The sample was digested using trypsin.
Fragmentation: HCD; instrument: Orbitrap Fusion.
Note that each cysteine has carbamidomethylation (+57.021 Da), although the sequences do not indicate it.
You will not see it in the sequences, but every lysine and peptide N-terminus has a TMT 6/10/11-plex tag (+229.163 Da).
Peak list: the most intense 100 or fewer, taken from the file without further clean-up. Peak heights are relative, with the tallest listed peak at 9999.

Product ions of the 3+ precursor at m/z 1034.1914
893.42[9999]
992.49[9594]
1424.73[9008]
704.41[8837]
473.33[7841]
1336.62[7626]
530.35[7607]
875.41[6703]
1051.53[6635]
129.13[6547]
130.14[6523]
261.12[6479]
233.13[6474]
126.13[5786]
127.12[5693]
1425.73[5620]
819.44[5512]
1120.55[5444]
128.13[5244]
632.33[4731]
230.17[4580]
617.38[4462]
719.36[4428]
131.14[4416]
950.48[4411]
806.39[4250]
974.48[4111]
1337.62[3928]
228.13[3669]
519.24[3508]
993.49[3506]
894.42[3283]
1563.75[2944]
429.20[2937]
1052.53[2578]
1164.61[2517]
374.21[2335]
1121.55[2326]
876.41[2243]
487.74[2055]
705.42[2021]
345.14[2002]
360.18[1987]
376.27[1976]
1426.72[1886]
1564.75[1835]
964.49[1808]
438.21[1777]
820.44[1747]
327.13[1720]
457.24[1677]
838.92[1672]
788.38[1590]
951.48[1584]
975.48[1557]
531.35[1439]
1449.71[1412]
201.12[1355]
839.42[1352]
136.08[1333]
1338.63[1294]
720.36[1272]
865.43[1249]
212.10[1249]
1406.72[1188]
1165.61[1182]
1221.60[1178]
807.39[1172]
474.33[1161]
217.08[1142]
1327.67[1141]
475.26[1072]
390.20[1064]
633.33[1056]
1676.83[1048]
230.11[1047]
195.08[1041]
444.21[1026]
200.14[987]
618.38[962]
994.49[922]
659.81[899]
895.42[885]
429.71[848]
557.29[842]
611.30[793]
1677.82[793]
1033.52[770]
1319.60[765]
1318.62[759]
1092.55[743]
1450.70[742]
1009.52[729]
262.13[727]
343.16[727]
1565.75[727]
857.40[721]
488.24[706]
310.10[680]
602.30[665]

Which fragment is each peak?
- reporter, 126.13
- reporter, 127.12
- reporter, 128.13
- reporter, 129.13
- reporter, 130.14
- reporter, 131.14
- imm Y, 136.08
- int. VQ-CO, 200.14
- int. LS, 201.12
- int. QT-H2O, 212.10
- int. TD, 217.08
- int. VQ, 228.13
- int. QT, 230.11
- tag ion, 230.17
- int. PY-CO, 233.13
- int. PY, 261.12
- int. PY M+1, 262.13
- int. QTD-H2O, 327.13
- int. DIN, 343.16
- int. QTD, 345.14
- int. LPY, 374.21
- y1, 376.27
- b1, 390.20
- int. VQTD, 444.21
- y2, 473.33
- y2 M+1, 474.33
- int. PYLT, 475.26
- b2, 519.24
- y3, 530.35
- y3 M+1, 531.35
- y4, 617.38
- y4 M+1, 618.38
- b3, 632.33
- b3 M+1, 633.33
- y5, 704.41
- y5 M+1, 705.42
- b4, 719.36
- b4 M+1, 720.36
- b5-H2O, 788.38
- b5, 806.39
- b5 M+1, 807.39
- y6, 819.44
- y6 M+1, 820.44
- a6, 865.43
- b6-H2O, 875.41
- b6-H2O M+1, 876.41
- b6, 893.42
- b6 M+1, 894.42
- b6 M+2, 895.42
- y7, 950.48
- y7 M+1, 951.48
- a7, 964.49
- b7-H2O, 974.48
- b7-H2O M+1, 975.48
- b7, 992.49
- b7 M+1, 993.49
- b7 M+2, 994.49
- y8, 1051.53
- y8 M+1, 1052.53
- a8, 1092.55
- b8, 1120.55
- b8 M+1, 1121.55
- y9, 1164.61
- y9 M+1, 1165.61
- b9, 1221.60
- b10-H2O, 1318.62
- b10-NH3, 1319.60
- y10, 1327.67
- b10, 1336.62
- b10 M+1, 1337.62
- b10 M+2, 1338.63
- y11-H2O, 1406.72
- y11, 1424.73
- y11 M+1, 1425.73
- y11 M+2, 1426.72
- b11, 1449.71
- b11 M+1, 1450.70
- b12, 1563.75
- b12 M+1, 1564.75
- b12 M+2, 1565.75
- b13, 1676.83

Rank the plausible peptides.
CELSSSVQTDINLPYLTMDSSGPK
Confidence: 99%
Other contenders: n/a